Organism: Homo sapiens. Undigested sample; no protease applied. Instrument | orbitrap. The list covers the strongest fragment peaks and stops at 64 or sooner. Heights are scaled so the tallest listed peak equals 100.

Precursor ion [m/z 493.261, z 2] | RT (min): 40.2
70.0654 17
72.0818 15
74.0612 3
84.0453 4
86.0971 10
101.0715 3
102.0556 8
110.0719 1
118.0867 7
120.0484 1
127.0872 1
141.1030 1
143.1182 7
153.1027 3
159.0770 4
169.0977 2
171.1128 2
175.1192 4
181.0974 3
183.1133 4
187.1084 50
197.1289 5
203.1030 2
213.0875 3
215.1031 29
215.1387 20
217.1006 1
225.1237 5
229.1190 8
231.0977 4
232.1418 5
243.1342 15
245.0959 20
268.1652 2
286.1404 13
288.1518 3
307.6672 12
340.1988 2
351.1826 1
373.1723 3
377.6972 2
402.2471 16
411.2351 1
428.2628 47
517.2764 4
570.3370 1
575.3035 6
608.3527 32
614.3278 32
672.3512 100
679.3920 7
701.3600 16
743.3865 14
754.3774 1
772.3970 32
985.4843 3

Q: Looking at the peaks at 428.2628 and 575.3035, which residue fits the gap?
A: The gap is 147.0407, which matches methionine (M) with oxidation, residue mass 147.0354.

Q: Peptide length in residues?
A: Peptide length = 9 residues.

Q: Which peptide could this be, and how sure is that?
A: ELAPM(+15.99)PVGR, almost certain, 99%

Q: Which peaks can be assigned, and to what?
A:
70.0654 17 imm(P)
72.0818 15 imm(V)
74.0612 3 ?
84.0453 4 imm(E-H2O)
86.0971 10 imm(L/I)
101.0715 3 ?
102.0556 8 a1
110.0719 1 ?
118.0867 7 ?
120.0484 1 ?
127.0872 1 ?
141.1030 1 internal AP-CO
143.1182 7 ?
153.1027 3 ?
159.0770 4 ?
169.0977 2 internal AP
171.1128 2 ?
175.1192 4 y1
181.0974 3 ?
183.1133 4 ?
187.1084 50 ?
197.1289 5 internal PV
203.1030 2 ?
213.0875 3 ?
215.1031 29 ?
215.1387 20 a2
217.1006 1 internal PM(+15.99)-CO
225.1237 5 b2-H2O
229.1190 8 ?
231.0977 4 ?
232.1418 5 y2
243.1342 15 b2
245.0959 20 internal PM(+15.99)
268.1652 2 ?
286.1404 13 ?
288.1518 3 y5++
307.6672 12 ?
340.1988 2 ?
351.1826 1 ?
373.1723 3 ?
377.6972 2 ?
402.2471 16 ?
411.2351 1 y4-NH3
428.2628 47 y4
517.2764 4 ?
570.3370 1 ?
575.3035 6 y5
608.3527 32 y6-CH4SO
614.3278 32 ?
672.3512 100 y6
679.3920 7 y7-CH4SO
701.3600 16 ?
743.3865 14 y7
754.3774 1 b7
772.3970 32 ?
985.4843 3 ?

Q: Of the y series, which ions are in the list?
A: y1, y2, y4, y5, y6 and y7.

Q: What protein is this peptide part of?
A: Kelch-like protein 32 (KLHL32, Q96NJ5), residues 328 to 336.

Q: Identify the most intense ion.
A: At m/z 672.3512 the ion is y6, which denotes the last 6 residues (PMPVGR), charge 1+.